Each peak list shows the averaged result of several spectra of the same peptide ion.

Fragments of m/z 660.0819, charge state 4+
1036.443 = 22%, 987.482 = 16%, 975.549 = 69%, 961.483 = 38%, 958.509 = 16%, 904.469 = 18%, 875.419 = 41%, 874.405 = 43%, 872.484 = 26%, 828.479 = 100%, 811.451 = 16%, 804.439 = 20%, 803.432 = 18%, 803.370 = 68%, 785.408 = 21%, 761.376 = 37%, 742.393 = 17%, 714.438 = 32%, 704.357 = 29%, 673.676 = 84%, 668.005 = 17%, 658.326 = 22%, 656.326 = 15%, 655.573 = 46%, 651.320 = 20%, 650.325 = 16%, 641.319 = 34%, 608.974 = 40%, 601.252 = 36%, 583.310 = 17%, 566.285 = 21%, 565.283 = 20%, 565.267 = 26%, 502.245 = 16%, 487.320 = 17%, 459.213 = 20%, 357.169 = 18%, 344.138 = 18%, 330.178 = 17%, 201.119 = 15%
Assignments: 565.267 (y4), 803.370 (y6), 874.405 (y7), 987.482 (y8), 658.326 (y11++), 608.974 (y16+++), 961.483 (y17++), 641.319 (y17+++), 673.676 (y18+++), 357.169 (b3), 785.408 (y14-NH3++), 601.252 (b5-H2O), 655.573 (p-H2O++++), 201.119 (int(VT)), 875.419 (y7 isotope)
What it could be:
#1 QDLFDPPHTSAIVTQLAHTDQFR - highly likely
Modified residues: none; Chemical formula: C117H177N33O37; Explained intensity: 46%; Bond coverage: 9 of 22

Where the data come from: Organism: Zea mays. Fragmentation used: CID.